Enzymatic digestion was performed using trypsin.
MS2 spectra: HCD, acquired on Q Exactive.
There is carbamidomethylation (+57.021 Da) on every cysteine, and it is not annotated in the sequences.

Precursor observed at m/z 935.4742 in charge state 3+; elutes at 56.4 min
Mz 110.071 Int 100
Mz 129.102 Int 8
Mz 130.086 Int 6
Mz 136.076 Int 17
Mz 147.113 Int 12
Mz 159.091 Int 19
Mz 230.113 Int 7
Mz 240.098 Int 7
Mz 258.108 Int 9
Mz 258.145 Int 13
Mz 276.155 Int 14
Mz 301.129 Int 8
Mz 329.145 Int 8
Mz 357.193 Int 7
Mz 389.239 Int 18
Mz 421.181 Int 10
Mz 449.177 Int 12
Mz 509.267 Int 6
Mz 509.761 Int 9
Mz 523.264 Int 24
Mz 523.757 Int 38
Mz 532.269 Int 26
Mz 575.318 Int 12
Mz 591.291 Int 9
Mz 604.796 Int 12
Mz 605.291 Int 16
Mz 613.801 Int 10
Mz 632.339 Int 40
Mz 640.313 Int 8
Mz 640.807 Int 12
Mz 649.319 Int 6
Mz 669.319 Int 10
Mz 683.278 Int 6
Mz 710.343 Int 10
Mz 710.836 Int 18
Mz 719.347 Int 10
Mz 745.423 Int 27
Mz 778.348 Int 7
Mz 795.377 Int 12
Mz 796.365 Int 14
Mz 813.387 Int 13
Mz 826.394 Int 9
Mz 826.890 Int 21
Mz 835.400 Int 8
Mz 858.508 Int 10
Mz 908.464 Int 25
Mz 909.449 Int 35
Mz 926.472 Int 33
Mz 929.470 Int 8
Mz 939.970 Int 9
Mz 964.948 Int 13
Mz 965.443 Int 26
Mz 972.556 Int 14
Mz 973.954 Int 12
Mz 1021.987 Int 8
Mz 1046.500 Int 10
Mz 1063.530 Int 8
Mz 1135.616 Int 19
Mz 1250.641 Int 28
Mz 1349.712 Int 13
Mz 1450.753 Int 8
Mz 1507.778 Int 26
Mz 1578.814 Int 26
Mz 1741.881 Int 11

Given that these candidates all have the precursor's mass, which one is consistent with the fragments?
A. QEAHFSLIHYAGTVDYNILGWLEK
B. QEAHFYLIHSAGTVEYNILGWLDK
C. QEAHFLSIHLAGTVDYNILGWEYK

Answer: A
b and y ions with a match: 26 for A, 10 for B and 9 for C.

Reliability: 0.99
Fragment assignments:
| m/z | ion |
|---|---|
| 110.071 | imm H |
| 129.102 | y1-H2O+ |
| 130.086 | y1-NH3+ |
| 136.076 | imm Y |
| 147.113 | y1+ |
| 159.091 | imm W |
| 230.113 | a2+ |
| 240.098 | b2-H2O+ |
| 258.108 | b2+ |
| 258.145 | y2-H2O+ |
| 276.155 | y2+ |
| 301.129 | internal-HY |
| 329.145 | b3+ |
| 357.193 | internal-LGW |
| 389.239 | y3+ |
| 449.177 | b4-NH3+ |
| 523.264 | b9-H2O++ |
| 523.757 | b9-NH3++ |
| 532.269 | b9++ |
| 575.318 | y4+ |
| 604.796 | b10-H2O++ |
| 605.291 | b10-NH3++ |
| 613.801 | b10++ |
| 632.339 | y5+ |
| 640.313 | b11-H2O++ |
| 640.807 | b11-NH3++ |
| 649.319 | b11++ |
| 669.319 | b12-NH3++ |
| 683.278 | b6-NH3+ |
| 719.347 | b13-H2O++ |
| 745.423 | y6+ |
| 795.377 | b7-H2O+ |
| 796.365 | b7-NH3+ |
| 813.387 | b7+ |
| 826.394 | b15-H2O++ |
| 826.890 | b15-NH3++ |
| 835.400 | b15++ |
| 858.508 | y7+ |
| 908.464 | b8-H2O+ |
| 909.449 | b8-NH3+ |
| 926.472 | b8+ |
| 929.470 | p-H2O+++ |
| 939.970 | y16++ |
| 964.948 | b17-H2O++ |
| 965.443 | b17-NH3++ |
| 972.556 | y8+ |
| 973.954 | b17++ |
| 1021.987 | b18-NH3++ |
| 1046.500 | b9-NH3+ |
| 1063.530 | b9+ |
| 1135.616 | y9+ |
| 1250.641 | y10+ |
| 1349.712 | y11+ |
| 1450.753 | y12+ |
| 1507.778 | y13+ |
| 1578.814 | y14+ |
| 1741.881 | y15+ |